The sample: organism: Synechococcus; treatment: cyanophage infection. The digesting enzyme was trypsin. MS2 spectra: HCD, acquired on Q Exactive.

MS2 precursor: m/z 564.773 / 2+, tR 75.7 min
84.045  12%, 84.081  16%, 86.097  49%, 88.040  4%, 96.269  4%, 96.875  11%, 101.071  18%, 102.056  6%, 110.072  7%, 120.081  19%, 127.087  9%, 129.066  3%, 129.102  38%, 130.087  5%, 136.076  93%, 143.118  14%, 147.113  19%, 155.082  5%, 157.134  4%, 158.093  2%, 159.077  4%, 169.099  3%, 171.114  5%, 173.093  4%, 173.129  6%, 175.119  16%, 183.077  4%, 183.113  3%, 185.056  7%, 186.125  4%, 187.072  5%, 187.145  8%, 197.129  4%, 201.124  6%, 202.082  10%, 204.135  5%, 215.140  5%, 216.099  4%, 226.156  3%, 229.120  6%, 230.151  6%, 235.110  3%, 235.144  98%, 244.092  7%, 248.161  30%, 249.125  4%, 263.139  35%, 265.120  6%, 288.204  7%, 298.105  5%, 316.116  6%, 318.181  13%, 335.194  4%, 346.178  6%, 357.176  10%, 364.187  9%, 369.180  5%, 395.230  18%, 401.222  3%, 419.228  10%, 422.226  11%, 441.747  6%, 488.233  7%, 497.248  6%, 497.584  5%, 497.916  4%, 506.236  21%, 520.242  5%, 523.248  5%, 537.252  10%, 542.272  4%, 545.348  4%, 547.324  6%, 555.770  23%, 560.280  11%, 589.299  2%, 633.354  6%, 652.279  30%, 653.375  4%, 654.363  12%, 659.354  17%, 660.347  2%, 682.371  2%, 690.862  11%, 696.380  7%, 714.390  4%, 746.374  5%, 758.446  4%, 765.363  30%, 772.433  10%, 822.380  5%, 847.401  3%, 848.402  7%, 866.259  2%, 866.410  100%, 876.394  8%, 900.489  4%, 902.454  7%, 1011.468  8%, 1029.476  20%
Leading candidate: VYTLDDSSTK (0.99)
Bonds covered: 9 of 9
Marked peaks:
147.113,y(1)
248.161,y(2)
335.194,y(3)
422.226,y(4)
537.252,y(5)
652.279,y(6)
765.363,y(7)
866.410,y(8)
1029.476,y(9)
263.139,b(2)
364.187,b(3)
129.102,y(1)-H2O
130.087,y(1)-NH3
230.151,y(2)-H2O
848.402,y(8)-H2O
1011.468,y(9)-H2O
506.236,y(9)-H2O 2+
346.178,b(3)-H2O
235.144,a(2)
555.770,precursor-H2O 2+
187.145,internal TL-CO
197.129,internal TL-H2O
201.124,internal LD-CO
215.140,internal TL
229.120,internal LD
265.120,internal YT
84.081,imm K-NH3
86.097,imm L/I
88.040,imm D
136.076,imm Y